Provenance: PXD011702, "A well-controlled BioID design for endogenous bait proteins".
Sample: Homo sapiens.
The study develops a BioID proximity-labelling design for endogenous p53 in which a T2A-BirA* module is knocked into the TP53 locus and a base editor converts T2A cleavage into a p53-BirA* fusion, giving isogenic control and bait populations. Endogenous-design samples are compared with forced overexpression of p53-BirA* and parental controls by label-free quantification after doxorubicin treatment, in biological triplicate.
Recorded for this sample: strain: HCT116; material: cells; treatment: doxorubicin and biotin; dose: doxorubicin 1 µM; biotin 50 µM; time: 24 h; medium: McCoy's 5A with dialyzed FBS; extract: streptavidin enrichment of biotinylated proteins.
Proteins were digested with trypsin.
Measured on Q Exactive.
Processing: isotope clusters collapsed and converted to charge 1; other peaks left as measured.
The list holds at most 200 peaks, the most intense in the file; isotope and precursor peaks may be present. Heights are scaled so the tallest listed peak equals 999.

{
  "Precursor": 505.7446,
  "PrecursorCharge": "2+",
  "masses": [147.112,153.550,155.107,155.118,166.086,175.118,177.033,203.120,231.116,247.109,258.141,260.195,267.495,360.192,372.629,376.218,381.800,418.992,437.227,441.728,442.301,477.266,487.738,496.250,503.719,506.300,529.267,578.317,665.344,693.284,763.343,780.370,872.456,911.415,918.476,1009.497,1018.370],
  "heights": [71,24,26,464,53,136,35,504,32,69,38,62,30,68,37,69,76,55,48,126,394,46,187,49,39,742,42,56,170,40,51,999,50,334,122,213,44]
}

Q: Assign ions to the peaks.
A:
147.11	y1 +K
376.22	y3 +TQ
477.27	y4 +T
578.32	y5 +T
665.34	y6 +S
780.37	y7 +D
911.42	y8 +M
231.12	b2 +VM
258.14	y2-NH3
763.34	y7-NH3
203.12	a2

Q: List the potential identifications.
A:
#1 VMDSTTTQK - 0.99

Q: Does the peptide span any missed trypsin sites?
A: None were missed.

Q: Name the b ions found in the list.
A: b2.

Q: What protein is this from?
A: Pre-mRNA-processing-splicing factor 8 (PRPF8, Q6P2Q9), residues 1651 to 1659.

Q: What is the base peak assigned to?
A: m/z 780.370 corresponds to y7, i.e. the last 7 residues (DSTTTQK), charge 1+.